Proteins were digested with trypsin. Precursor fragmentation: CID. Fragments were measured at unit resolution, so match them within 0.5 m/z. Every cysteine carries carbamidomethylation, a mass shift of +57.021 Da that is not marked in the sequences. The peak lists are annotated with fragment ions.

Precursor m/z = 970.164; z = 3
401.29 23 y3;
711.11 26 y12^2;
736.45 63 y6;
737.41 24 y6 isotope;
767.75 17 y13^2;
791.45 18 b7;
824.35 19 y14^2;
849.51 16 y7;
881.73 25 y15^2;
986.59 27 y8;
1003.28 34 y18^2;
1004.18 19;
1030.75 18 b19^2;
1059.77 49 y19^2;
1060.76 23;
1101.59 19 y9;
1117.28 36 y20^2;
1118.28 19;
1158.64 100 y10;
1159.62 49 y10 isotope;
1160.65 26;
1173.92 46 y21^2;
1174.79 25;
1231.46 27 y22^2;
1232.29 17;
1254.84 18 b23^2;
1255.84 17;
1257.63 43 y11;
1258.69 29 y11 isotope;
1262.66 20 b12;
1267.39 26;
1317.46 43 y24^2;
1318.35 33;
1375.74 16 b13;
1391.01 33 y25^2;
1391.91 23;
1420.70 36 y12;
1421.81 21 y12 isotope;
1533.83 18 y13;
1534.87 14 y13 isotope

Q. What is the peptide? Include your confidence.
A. KFTADLDLAGDDILYVGDHIYGDILR
Assignment confidence: very strong, 99%
Could also be: none

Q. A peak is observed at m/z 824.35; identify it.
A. m/z 824.35 is labelled y14^2, which refers to the last 14 residues (ILYVGDHIYGDILR), charge 2+.

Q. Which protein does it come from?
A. 5'-nucleotidase (B9G79_01750, A0A1Z3N4G9, Bdellovibrio bacteriovorus), residues 285 to 310.